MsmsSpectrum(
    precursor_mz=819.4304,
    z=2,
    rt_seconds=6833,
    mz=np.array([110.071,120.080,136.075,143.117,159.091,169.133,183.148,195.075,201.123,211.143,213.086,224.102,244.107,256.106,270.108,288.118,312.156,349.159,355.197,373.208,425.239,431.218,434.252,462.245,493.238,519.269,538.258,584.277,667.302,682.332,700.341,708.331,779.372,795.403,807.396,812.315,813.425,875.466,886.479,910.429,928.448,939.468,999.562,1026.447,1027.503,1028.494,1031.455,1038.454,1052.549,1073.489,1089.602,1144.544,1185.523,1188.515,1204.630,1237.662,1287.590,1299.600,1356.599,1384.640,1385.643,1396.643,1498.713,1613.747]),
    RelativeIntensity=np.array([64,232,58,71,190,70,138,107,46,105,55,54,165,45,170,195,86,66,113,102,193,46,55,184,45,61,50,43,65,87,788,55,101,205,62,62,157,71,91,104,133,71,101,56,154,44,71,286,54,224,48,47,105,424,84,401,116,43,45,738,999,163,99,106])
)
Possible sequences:
* ETGIPIVDIPGGHLGY (confidence 90%)
Formula: C75H116N18O23 | Explained intensity: 28% | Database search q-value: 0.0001 | Organism: Staphylococcus aureus | Observed mass: 1636.846 Da | Specificity: one end was not made by the enzyme
Ion assignments: y7 700.341, y12 1237.662, b3 288.118, internal-PIVD 425.239, internal-PGGHL 462.245, b3-H2O 270.108, y8 813.425, y9 928.448, y9-H2O 910.429, internal-PGGH 349.159, H immonium 110.071, internal-PGGHLG 519.269, Y immonium 136.075, b2-H2O 213.086

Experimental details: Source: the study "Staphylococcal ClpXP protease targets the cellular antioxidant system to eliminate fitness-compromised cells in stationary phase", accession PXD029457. The specimen is from Staphylococcus aureus. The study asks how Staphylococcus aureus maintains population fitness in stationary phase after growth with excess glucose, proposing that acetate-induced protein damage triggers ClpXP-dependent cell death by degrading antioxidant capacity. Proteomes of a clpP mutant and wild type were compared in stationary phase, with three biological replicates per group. Proteolytic enzyme: trypsin. What were the spectra measured on? Orbitrap Fusion Lumos.